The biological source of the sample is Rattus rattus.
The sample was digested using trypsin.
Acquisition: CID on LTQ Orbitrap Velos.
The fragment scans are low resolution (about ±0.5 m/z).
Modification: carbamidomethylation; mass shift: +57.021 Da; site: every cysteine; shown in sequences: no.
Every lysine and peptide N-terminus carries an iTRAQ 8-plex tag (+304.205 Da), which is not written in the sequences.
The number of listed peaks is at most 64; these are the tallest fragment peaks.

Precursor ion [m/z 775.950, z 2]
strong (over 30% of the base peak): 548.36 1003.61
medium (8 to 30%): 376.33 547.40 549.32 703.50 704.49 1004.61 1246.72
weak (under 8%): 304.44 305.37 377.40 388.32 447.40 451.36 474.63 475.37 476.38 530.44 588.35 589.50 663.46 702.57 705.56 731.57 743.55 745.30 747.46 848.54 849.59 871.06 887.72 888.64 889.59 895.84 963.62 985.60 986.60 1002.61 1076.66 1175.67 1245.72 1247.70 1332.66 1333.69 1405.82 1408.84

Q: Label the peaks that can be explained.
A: 451.36 y1, 548.36 y2, 663.46 y3, 848.54 y5, 963.62 y6, 1076.66 y7, 1175.67 y8, 376.33 b1, 475.37 b2, 703.50 b4, 888.64 b6, 1003.61 b7, 530.44 y2-H2O, 985.60 b7-H2O, 447.40 a2, 377.40 b1 isotope, 476.38 b2 isotope, 549.32 y2 isotope, 849.59 y5 isotope, 889.59 b6 isotope, 1004.61 b7 isotope

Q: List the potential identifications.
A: AVLDANDPK [99%]

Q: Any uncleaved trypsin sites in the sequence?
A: It has none.

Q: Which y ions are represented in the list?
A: y1, y2, y3, y5, y6, y7 and y8.

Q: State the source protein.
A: Sterol-4-alpha-carboxylate 3-dehydrogenase, decarboxylating (Nsdhl, Q5PPL3, Rattus norvegicus), residues 171 to 179.

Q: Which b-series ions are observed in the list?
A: b1, b2, b4, b6 and b7.